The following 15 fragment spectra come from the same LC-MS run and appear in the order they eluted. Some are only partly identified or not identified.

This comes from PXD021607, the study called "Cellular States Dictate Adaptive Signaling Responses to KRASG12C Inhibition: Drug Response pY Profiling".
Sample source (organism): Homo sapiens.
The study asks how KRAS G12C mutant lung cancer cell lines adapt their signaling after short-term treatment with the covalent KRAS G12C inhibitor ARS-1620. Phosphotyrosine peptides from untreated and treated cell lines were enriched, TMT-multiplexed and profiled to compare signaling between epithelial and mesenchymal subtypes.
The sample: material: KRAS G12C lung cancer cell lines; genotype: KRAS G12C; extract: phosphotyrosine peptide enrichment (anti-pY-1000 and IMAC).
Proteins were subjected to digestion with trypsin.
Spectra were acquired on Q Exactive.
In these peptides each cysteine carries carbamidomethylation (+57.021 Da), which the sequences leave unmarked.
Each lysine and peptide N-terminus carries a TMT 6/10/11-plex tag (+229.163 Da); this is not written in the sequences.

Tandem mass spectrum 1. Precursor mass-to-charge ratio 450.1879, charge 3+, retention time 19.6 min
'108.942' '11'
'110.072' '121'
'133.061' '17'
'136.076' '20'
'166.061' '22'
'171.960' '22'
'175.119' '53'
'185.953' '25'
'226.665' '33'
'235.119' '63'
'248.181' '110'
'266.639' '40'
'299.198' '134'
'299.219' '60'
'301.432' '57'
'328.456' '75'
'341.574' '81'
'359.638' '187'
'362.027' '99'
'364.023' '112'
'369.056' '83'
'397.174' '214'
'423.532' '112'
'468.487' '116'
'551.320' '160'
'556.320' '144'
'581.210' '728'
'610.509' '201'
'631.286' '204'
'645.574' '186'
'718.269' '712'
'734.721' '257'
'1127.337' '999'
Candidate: S[+79.9663]PHHYY[+79.9663]R [0.50] / S[+79.9663]PHHY[+79.9663]YR [0.35] / another sequence or form [0.15]
Protein match: Actin-binding LIM protein 3 (ABLIM3, O94929)
What each peak is for the leading candidate:
'108.942' '11' ?
'110.072' '121' H immonium
'133.061' '17' ?
'136.076' '20' Y immonium
'166.061' '22' ?
'171.960' '22' ?
'175.119' '53' y1
'185.953' '25' ?
'226.665' '33' ?
'235.119' '63' int PH
'248.181' '110' ?
'266.639' '40' ?
'299.198' '134' ?
'299.219' '60' ?
'301.432' '57' ?
'328.456' '75' ?
'341.574' '81' ?
'359.638' '187' y4++
'362.027' '99' ?
'364.023' '112' ?
'369.056' '83' ?
'397.174' '214' b1
'423.532' '112' ?
'468.487' '116' ?
'551.320' '160' ?
'556.320' '144' ?
'581.210' '728' y3
'610.509' '201' ?
'631.286' '204' b3
'645.574' '186' ?
'718.269' '712' y4
'734.721' '257' ?
'1127.337' '999' ?

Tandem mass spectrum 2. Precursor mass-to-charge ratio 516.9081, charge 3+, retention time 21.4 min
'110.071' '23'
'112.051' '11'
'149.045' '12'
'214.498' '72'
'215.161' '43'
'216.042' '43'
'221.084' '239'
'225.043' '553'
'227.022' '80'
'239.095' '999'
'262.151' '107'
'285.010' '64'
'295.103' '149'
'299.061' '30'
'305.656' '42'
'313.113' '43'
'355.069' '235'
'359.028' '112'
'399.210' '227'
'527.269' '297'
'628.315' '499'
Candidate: VY[+79.9663]TTM[+15.9949]TQHSR [0.80] / VYT[+79.9663]TM[+15.9949]TQHSR [0.05] / another sequence or form [0.15]
Protein match: Protein AHNAK2 (AHNAK2, Q8IVF2)
What each peak is for the leading candidate:
'110.071' '23' H immonium
'112.051' '11' ?
'149.045' '12' ?
'214.498' '72' ?
'215.161' '43' ?
'216.042' '43' Y(ph) immonium
'221.084' '239' ?
'225.043' '553' ?
'227.022' '80' ?
'239.095' '999' ?
'262.151' '107' y2
'285.010' '64' ?
'295.103' '149' ?
'299.061' '30' ?
'305.656' '42' y5-H2O++
'313.113' '43' ?
'355.069' '235' ?
'359.028' '112' ?
'399.210' '227' y3
'527.269' '297' y4
'628.315' '499' y5

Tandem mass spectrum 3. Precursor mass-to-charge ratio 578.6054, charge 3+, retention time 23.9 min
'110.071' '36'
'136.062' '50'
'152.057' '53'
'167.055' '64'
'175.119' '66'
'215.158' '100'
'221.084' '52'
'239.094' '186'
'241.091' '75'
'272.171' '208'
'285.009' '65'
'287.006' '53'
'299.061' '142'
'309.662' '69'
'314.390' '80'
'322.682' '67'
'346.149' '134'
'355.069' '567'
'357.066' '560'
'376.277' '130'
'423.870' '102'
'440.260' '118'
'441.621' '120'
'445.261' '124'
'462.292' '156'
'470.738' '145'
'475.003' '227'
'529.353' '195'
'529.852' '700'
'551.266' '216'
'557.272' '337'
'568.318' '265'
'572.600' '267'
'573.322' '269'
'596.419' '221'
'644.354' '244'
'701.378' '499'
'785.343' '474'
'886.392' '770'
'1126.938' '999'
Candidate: GASQAGM[+15.9949]TGY[+79.9663]GRPR [0.98]
Modifications: oxidation on M7 and phosphorylation on Y10; Error: +1.4 ppm; Protein match: Transgelin (TAGLN, Q01995)
What each peak is:
'110.071' '36' ?
'136.062' '50' ?
'152.057' '53' ?
'167.055' '64' ?
'175.119' '66' y1
'215.158' '100' ?
'221.084' '52' ?
'239.094' '186' ?
'241.091' '75' ?
'272.171' '208' y2
'285.009' '65' ?
'287.006' '53' ?
'299.061' '142' ?
'309.662' '69' ?
'314.390' '80' ?
'322.682' '67' ?
'346.149' '134' ?
'355.069' '567' ?
'357.066' '560' ?
'376.277' '130' ?
'423.870' '102' ?
'440.260' '118' ?
'441.621' '120' ?
'445.261' '124' b3
'462.292' '156' ?
'470.738' '145' ?
'475.003' '227' ?
'529.353' '195' ?
'529.852' '700' ?
'551.266' '216' ?
'557.272' '337' parent-CH4SO+++
'568.318' '265' ?
'572.600' '267' parent-H2O+++
'573.322' '269' b4
'596.419' '221' ?
'644.354' '244' b5
'701.378' '499' b6
'785.343' '474' y6
'886.392' '770' y7
'1126.938' '999' ?

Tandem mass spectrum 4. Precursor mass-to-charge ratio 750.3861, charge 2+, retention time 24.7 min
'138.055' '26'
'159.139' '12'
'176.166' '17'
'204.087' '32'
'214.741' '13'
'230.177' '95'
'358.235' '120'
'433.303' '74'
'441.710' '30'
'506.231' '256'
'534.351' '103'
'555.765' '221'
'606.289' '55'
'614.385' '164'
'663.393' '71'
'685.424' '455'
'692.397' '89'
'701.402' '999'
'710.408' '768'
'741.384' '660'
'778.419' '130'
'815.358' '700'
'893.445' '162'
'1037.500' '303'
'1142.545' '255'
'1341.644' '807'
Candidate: QVY[+79.9663]DAHTK [0.85] / another sequence or form [0.15]
Modifications: phosphorylation on Y3; Error: -0.7 ppm; Protein match: Caveolin-1 (CAV1, Q03135)
What each peak is:
'138.055' '26' ?
'159.139' '12' ?
'176.166' '17' ?
'204.087' '32' ?
'214.741' '13' ?
'230.177' '95' ?
'358.235' '120' ?
'433.303' '74' ?
'441.710' '30' ?
'506.231' '256' ?
'534.351' '103' ?
'555.765' '221' ?
'606.289' '55' ?
'614.385' '164' y3
'663.393' '71' ?
'685.424' '455' y4
'692.397' '89' ?
'701.402' '999' parent-H3PO4++
'710.408' '768' ?
'741.384' '660' parent-H2O++
'778.419' '130' ?
'815.358' '700' b4
'893.445' '162' ?
'1037.500' '303' ?
'1142.545' '255' y7
'1341.644' '807' ?

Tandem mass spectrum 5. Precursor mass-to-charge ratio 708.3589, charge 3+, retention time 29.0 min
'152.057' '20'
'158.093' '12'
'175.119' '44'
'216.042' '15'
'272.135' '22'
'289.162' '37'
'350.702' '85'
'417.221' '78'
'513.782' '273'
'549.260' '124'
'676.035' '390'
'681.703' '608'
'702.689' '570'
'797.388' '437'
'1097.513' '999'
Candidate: EGQRPTQPVY[+79.9663]QIQNR [0.90]
Modifications: phosphorylation on Y10; Error: +1.2 ppm; Protein match: Nonsense-mediated mRNA decay factor SMG9 (SMG9, Q9H0W8)
What each peak is:
'152.057' '20' ?
'158.093' '12' y1-NH3
'175.119' '44' y1
'216.042' '15' Y(ph) immonium
'272.135' '22' y2-NH3
'289.162' '37' y2
'350.702' '85' b4++
'417.221' '78' y3
'513.782' '273' b7++
'549.260' '124' y8++
'676.035' '390' ?
'681.703' '608' ?
'702.689' '570' parent-NH3+++
'797.388' '437' b11++
'1097.513' '999' y8

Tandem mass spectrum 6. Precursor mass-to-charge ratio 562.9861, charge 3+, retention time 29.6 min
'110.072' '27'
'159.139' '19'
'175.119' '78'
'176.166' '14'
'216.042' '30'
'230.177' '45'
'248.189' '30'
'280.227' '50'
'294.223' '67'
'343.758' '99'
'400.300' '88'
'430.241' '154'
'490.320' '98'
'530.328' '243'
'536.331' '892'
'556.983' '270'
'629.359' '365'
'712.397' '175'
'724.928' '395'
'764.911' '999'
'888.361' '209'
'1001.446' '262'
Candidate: KVIY[+79.9663]SQPSAR [0.95]
Modifications: phosphorylation on Y4; Error: +5.5 ppm; Protein match: Junctional adhesion molecule A (F11R, Q9Y624)
What each peak is:
'110.072' '27' ?
'159.139' '19' ?
'175.119' '78' y1
'176.166' '14' ?
'216.042' '30' Y(ph) immonium
'230.177' '45' ?
'248.189' '30' ?
'280.227' '50' ?
'294.223' '67' b1++
'343.758' '99' b2++
'400.300' '88' b3++
'430.241' '154' y4
'490.320' '98' ?
'530.328' '243' parent-H3PO4+++
'536.331' '892' ?
'556.983' '270' parent-H2O+++
'629.359' '365' b6++
'712.397' '175' b8-H2O++
'724.928' '395' ?
'764.911' '999' ?
'888.361' '209' y7
'1001.446' '262' y8

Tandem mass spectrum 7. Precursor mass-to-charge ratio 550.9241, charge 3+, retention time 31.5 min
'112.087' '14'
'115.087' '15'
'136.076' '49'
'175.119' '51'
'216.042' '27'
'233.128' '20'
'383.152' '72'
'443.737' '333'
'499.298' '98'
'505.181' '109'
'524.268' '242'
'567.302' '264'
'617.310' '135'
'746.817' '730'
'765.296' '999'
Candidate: SYSYRPYSY[+79.9663]R [0.95]
Modifications: phosphorylation on Y9; Error: +3.8 ppm; Protein match: Low-density lipoprotein receptor-related protein 6 (LRP6, O75581)
What each peak is:
'112.087' '14' R-NH3 immonium
'115.087' '15' ?
'136.076' '49' Y immonium
'175.119' '51' y1
'216.042' '27' Y(ph) immonium
'233.128' '20' ?
'383.152' '72' y5++
'443.737' '333' b5++
'499.298' '98' ?
'505.181' '109' y3
'524.268' '242' ?
'567.302' '264' b3
'617.310' '135' b8++
'746.817' '730' ?
'765.296' '999' y5

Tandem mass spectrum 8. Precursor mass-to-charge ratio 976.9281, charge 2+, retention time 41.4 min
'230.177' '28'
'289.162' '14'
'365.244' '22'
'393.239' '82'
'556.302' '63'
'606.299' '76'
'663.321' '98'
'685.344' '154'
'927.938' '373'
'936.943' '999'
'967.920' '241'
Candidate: YYEGY[+79.9663]YAAGPGYGGR [0.50] / YYEGYY[+79.9663]AAGPGYGGR [0.40]
Protein match: Lipoma-preferred partner (LPP, Q93052)
What each peak is for the leading candidate:
'230.177' '28' ?
'289.162' '14' y3
'365.244' '22' a1
'393.239' '82' b1
'556.302' '63' b2
'606.299' '76' y6
'663.321' '98' y7
'685.344' '154' b3
'927.938' '373' parent-H3PO4++
'936.943' '999' ?
'967.920' '241' parent-H2O++

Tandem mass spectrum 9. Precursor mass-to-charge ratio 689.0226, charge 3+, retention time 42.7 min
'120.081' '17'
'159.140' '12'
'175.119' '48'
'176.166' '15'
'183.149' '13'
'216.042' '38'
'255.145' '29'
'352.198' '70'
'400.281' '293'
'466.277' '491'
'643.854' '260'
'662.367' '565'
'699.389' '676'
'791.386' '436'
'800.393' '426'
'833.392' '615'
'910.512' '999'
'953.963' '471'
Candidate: GLPSDY[+79.9663]GRPLSFPPPR [0.85] / another sequence or form [0.15]
Modifications: phosphorylation on Y6; Error: +3.0 ppm; Protein match: Phosphatidylinositol 3,4,5-trisphosphate 5-phosphatase 2 (INPPL1, O15357)
What each peak is:
'120.081' '17' F immonium
'159.140' '12' ?
'175.119' '48' y1
'176.166' '15' ?
'183.149' '13' ?
'216.042' '38' Y(ph) immonium
'255.145' '29' y2-NH3
'352.198' '70' y3-NH3
'400.281' '293' b2
'466.277' '491' y4
'643.854' '260' ?
'662.367' '565' ?
'699.389' '676' b5
'791.386' '436' b12-H2O++
'800.393' '426' b12++
'833.392' '615' y14++
'910.512' '999' y8
'953.963' '471' ?

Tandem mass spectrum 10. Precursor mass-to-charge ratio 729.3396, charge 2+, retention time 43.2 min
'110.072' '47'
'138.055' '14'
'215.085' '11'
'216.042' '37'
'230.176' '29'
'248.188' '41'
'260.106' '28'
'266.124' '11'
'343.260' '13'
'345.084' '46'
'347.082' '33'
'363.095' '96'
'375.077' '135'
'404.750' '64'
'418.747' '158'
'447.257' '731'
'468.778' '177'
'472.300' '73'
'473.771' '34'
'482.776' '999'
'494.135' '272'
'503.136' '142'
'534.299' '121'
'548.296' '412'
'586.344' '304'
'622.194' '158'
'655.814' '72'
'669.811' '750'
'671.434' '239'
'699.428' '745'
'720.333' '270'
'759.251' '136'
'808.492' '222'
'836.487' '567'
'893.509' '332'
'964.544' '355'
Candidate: LENLHGAMY[+79.9663]T [0.99]
Modifications: phosphorylation on Y9; Error: +1.5 ppm; Protein match: E3 ubiquitin-protein ligase RNF181 (RNF181, Q9P0P0)
What each peak is:
'110.072' '47' H immonium
'138.055' '14' ?
'215.085' '11' ?
'216.042' '37' Y(ph) immonium
'230.176' '29' ?
'248.188' '41' ?
'260.106' '28' int GAM
'266.124' '11' int HGA
'343.260' '13' b1
'345.084' '46' y2-H2O
'347.082' '33' int MY[+79.9663]-CO
'363.095' '96' y2
'375.077' '135' int MY[+79.9663]
'404.750' '64' ?
'418.747' '158' b5++
'447.257' '731' b6++
'468.778' '177' ?
'472.300' '73' b2
'473.771' '34' b7-H2O++
'482.776' '999' b7++
'494.135' '272' y3
'503.136' '142' int GAMY[+79.9663]
'534.299' '121' ?
'548.296' '412' b8++
'586.344' '304' b3
'622.194' '158' y5
'655.814' '72' ?
'669.811' '750' b9++
'671.434' '239' a4
'699.428' '745' b4
'720.333' '270' parent-H2O++
'759.251' '136' y6
'808.492' '222' a5
'836.487' '567' b5
'893.509' '332' b6
'964.544' '355' b7

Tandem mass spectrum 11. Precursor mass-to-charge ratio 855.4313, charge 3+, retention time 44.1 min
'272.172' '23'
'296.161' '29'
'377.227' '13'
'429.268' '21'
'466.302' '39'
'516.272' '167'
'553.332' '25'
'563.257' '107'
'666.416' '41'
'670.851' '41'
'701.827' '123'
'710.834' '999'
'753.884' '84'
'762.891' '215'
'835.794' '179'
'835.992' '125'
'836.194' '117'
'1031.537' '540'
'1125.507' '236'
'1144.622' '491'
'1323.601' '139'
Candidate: HVSISYDIPPTPGNTY[+79.9663]QIPR [0.90]
Modifications: phosphorylation on Y16; Error: +1.8 ppm; Protein match: GRB2-associated-binding protein 1 (GAB1, Q13480)
What each peak is:
'272.172' '23' y2
'296.161' '29' int PPT
'377.227' '13' b5++
'429.268' '21' ?
'466.302' '39' b2
'516.272' '167' b7++
'553.332' '25' b3
'563.257' '107' y9++
'666.416' '41' b4
'670.851' '41' ?
'701.827' '123' y12-H2O++
'710.834' '999' y12++
'753.884' '84' ?
'762.891' '215' ?
'835.794' '179' ?
'835.992' '125' ?
'836.194' '117' ?
'1031.537' '540' b7
'1125.507' '236' y9
'1144.622' '491' b8
'1323.601' '139' y11

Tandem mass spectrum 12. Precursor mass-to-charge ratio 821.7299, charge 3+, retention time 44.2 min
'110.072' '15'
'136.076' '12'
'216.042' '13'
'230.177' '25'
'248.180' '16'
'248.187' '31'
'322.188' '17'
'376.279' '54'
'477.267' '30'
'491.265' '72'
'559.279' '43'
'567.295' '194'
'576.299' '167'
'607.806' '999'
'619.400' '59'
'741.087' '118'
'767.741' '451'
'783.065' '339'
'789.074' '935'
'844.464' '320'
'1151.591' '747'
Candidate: LSLEGDHST[+79.9663]PPSAY[+79.9663]GSVK [0.55] / LSLEGDHS[+79.9663]TPPSAY[+79.9663]GSVK [0.30] / another sequence or form [0.15]
What each peak is for the leading candidate:
'110.072' '15' H immonium
'136.076' '12' Y immonium
'216.042' '13' Y(ph) immonium
'230.177' '25' ?
'248.180' '16' ?
'248.187' '31' ?
'322.188' '17' ?
'376.279' '54' y1
'477.267' '30' ?
'491.265' '72' b7++
'559.279' '43' y8++
'567.295' '194' ?
'576.299' '167' b9-H3PO4++
'607.806' '999' y9++
'619.400' '59' y4
'741.087' '118' ?
'767.741' '451' ?
'783.065' '339' ?
'789.074' '935' parent-H3PO4+++
'844.464' '320' b6
'1151.591' '747' b9-H3PO4

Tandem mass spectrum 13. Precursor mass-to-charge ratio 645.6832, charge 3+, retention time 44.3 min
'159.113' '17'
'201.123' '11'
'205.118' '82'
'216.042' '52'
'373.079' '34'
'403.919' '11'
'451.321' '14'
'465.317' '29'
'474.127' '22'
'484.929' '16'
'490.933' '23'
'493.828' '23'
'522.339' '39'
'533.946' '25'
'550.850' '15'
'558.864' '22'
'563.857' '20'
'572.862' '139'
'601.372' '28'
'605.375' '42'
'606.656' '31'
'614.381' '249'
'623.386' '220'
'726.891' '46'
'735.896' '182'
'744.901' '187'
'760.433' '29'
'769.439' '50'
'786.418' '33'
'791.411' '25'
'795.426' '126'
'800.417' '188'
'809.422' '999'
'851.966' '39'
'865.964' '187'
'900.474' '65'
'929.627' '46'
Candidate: KVSGVGGTTY[+79.9663]EISV [0.70] / KVSGVGGT[+79.9663]TYEISV [0.15] / KVSGVGGTT[+79.9663]YEISV [0.10]
What each peak is for the leading candidate:
'159.113' '17' ?
'201.123' '11' int IS
'205.118' '82' y2
'216.042' '52' Y(ph) immonium
'373.079' '34' int Y[+79.9663]E
'403.919' '11' ?
'451.321' '14' ?
'465.317' '29' b5++
'474.127' '22' int TY[+79.9663]E
'484.929' '16' ?
'490.933' '23' ?
'493.828' '23' b6++
'522.339' '39' b7++
'533.946' '25' ?
'550.850' '15' ?
'558.864' '22' ?
'563.857' '20' b8-H2O++
'572.862' '139' b8++
'601.372' '28' ?
'605.375' '42' ?
'606.656' '31' ?
'614.381' '249' b9-H2O++
'623.386' '220' b9++
'726.891' '46' ?
'735.896' '182' b10-H2O++
'744.901' '187' b10++
'760.433' '29' ?
'769.439' '50' ?
'786.418' '33' ?
'791.411' '25' ?
'795.426' '126' ?
'800.417' '188' b11-H2O++
'809.422' '999' b11++
'851.966' '39' ?
'865.964' '187' b12++
'900.474' '65' b13-H2O++
'929.627' '46' b5

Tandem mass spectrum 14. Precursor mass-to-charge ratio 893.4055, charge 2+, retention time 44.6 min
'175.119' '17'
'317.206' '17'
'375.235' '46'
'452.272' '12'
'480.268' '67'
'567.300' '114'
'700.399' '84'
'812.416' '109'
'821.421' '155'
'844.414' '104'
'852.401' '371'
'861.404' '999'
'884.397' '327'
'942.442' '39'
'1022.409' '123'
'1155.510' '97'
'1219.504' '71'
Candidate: SYSPY[+79.9663]DM[+15.9949]LESIR [0.99]
Modifications: phosphorylation on Y5 and oxidation on M7; Error: +3.9 ppm
What each peak is:
'175.119' '17' y1
'317.206' '17' b1
'375.235' '46' y3
'452.272' '12' a2
'480.268' '67' b2
'567.300' '114' b3
'700.399' '84' y6-CH4SO
'812.416' '109' ?
'821.421' '155' ?
'844.414' '104' parent-H3PO4++
'852.401' '371' ?
'861.404' '999' y7-H2O
'884.397' '327' parent-H2O++
'942.442' '39' ?
'1022.409' '123' b6
'1155.510' '97' y9-CH4SO
'1219.504' '71' y9

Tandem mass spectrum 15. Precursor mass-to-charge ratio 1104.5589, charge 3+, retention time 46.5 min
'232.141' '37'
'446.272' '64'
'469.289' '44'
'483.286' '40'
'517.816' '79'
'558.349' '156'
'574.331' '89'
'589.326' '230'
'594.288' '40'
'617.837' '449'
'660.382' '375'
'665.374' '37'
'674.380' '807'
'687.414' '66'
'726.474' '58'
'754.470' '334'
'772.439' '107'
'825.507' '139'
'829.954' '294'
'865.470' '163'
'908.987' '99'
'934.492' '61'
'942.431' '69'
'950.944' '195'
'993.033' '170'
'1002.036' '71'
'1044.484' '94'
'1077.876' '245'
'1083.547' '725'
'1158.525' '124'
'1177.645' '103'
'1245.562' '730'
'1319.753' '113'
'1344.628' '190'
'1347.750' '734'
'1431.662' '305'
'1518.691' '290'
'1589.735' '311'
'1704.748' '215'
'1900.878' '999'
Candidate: TVQPVAM[+15.9949]GPDGLPVDASSVSNNY[+79.9663]IQTLGR [0.90]
Modifications: oxidation on M7 and phosphorylation on Y23; Error: +13.3 ppm; Protein match: Catenin delta-1 (CTNND1, O60716)
What each peak is:
'232.141' '37' y2
'446.272' '64' y4
'469.289' '44' ?
'483.286' '40' ?
'517.816' '79' ?
'558.349' '156' b3
'574.331' '89' y5
'589.326' '230' ?
'594.288' '40' ?
'617.837' '449' ?
'660.382' '375' ?
'665.374' '37' ?
'674.380' '807' ?
'687.414' '66' y6
'726.474' '58' a5
'754.470' '334' b5
'772.439' '107' ?
'825.507' '139' b6
'829.954' '294' ?
'865.470' '163' ?
'908.987' '99' ?
'934.492' '61' ?
'942.431' '69' y17-NH3++
'950.944' '195' y17++
'993.033' '170' ?
'1002.036' '71' ?
'1044.484' '94' y8
'1077.876' '245' ?
'1083.547' '725' ?
'1158.525' '124' y9
'1177.645' '103' b10-CH4SO
'1245.562' '730' y10
'1319.753' '113' ?
'1344.628' '190' y11
'1347.750' '734' b12-CH4SO
'1431.662' '305' y12
'1518.691' '290' y13
'1589.735' '311' y14
'1704.748' '215' y15
'1900.878' '999' y17